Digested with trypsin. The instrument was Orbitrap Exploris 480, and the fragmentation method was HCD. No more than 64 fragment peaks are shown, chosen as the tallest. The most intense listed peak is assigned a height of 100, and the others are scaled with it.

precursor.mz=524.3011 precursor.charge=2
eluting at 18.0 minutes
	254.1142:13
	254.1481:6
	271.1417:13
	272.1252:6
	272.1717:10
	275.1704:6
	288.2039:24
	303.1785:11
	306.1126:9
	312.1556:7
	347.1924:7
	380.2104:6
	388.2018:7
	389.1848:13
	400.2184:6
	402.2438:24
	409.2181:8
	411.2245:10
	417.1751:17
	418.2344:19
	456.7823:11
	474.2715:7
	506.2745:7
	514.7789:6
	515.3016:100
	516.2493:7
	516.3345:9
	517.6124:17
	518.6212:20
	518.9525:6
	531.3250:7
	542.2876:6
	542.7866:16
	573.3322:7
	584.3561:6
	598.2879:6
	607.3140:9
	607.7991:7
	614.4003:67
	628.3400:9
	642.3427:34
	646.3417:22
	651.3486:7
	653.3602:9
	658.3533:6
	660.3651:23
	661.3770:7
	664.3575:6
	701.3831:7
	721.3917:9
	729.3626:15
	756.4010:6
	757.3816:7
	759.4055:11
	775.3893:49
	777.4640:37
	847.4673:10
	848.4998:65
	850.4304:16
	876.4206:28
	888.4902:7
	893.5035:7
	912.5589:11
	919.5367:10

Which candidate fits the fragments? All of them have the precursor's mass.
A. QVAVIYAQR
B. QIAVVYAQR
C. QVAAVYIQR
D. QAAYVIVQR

Selected: D, QAAYVIVQR. Matched b and y ion counts: 2 for A, 2 for B, 2 for C and 7 for D.

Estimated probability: 0.99
Fragment annotation: {"precursor-H2O(2+)": 515.3016, "y5": 614.4003, "y7": 848.4998, "y6": 777.4640, "y3": 402.2438, "b4-NH3": 417.1751, "b3-NH3": 254.1142, "b3": 271.1417, "y2": 303.1785, "y8": 919.5367, "b6-H2O": 628.3400, "b5-NH3": 516.2493}